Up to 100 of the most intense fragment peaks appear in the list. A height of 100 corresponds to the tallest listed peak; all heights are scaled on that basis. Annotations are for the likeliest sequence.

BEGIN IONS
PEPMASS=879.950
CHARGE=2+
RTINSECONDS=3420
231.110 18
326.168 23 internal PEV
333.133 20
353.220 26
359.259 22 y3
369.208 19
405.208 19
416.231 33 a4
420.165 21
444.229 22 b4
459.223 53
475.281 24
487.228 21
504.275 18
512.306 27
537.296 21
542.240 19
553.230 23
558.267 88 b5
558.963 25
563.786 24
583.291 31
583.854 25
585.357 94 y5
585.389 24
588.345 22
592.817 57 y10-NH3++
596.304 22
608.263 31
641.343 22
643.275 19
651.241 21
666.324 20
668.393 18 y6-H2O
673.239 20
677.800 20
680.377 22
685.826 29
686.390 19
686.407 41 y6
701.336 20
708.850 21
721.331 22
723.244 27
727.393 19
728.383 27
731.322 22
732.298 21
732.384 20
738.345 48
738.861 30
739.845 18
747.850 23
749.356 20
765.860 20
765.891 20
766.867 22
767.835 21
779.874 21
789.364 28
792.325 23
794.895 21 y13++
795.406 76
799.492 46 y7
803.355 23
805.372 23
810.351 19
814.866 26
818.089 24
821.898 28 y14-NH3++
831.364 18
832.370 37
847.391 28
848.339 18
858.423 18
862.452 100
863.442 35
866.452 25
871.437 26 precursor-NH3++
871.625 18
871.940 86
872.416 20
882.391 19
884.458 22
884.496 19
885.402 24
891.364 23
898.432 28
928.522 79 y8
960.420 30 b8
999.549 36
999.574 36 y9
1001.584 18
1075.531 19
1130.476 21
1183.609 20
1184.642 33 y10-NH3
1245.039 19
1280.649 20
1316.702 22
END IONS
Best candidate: VALC(cam)NW(ox)AELTPEVLK (good)
Molecular formula: C79H127N19O24S
Monoisotopic mass: 1757.9022 Da
Intensity explained: 25%
Backbone bonds with an ion: 9 of 14
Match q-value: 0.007
Order not shown by the fragments: V1-A2, L3-C4, P11-E12, V13-K15

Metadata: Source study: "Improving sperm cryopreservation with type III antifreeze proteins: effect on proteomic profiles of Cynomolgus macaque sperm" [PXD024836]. Sample details: organism: Macaca fascicularis; material: sperm. Peptides were generated by digestion with trypsin. The mass spectrometer was timsTOF Pro.